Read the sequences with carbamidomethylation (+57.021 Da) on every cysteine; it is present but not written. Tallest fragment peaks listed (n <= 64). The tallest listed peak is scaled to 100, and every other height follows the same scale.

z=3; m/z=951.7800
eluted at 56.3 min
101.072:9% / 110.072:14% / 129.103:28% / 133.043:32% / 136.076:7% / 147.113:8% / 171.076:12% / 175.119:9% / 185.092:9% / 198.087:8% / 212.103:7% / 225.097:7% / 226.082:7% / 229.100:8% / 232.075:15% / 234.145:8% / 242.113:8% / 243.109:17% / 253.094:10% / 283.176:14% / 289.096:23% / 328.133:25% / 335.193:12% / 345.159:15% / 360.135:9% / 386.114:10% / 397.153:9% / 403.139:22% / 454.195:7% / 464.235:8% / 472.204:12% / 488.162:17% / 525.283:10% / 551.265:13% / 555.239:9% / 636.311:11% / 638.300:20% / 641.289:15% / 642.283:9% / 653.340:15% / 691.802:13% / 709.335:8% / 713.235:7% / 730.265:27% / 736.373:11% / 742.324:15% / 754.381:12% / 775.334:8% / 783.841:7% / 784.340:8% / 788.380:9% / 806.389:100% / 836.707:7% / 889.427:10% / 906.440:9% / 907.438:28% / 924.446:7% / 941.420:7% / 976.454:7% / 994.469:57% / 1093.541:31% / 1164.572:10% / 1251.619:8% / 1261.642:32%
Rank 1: CIACQNPGKQNQTTSAVSTPASSETSK via the M+1 peak
Confidence in the match: probable
Mods: only the fixed ones | Elemental formula: C113H190N36O46S2 | Intensity explained: 63% | Source protein: E3 SUMO-protein ligase RanBP2 (RANBP2, P49792) | Protein's organism: Homo sapiens | Measured neutral mass: 2852.318 Da (M+1 peak)
Annotated peaks:
- y1 +K, 147.11
- y2 +S, 234.15
- y3 +T, 335.19
- y4 +E, 464.24
- y5 +S, 551.27
- y6 +S, 638.30
- y7 +A, 709.34
- y8 +P, 806.39
- y9 +T, 907.44
- y10 +S, 994.47
- y11 +V, 1093.54
- y12 +A, 1164.57
- b3 +CIA, 345.16
- y1-H2O, 129.10
- y8-H2O, 788.38
- y9-H2O, 889.43
- y10-H2O, 976.45
- b6-NH3, 730.27
- b12-NH3(2+), 691.80
- b13-NH3(2+), 742.32
- a1, 133.04
- int. NP, 212.10
- int. AC, 232.08
- int. QN, 243.11
- int. PGK, 283.18
- int. CQ, 289.10
- int. ACQ, 360.14
- int. CQN, 403.14
- int. PASSE, 472.20
- int. PGKQNQ, 653.34
- Imm-Q, 101.07

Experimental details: The origin of the sample is Homo sapiens. The sample: material: peripheral blood mononuclear cells; treatment: inflammatory stimulation plus dexamethasone; extract: nuclear proteins; method: Q Exactive LC-MS/MS. The sample was digested using trypsin. Tandem mass spectra were obtained by HCD.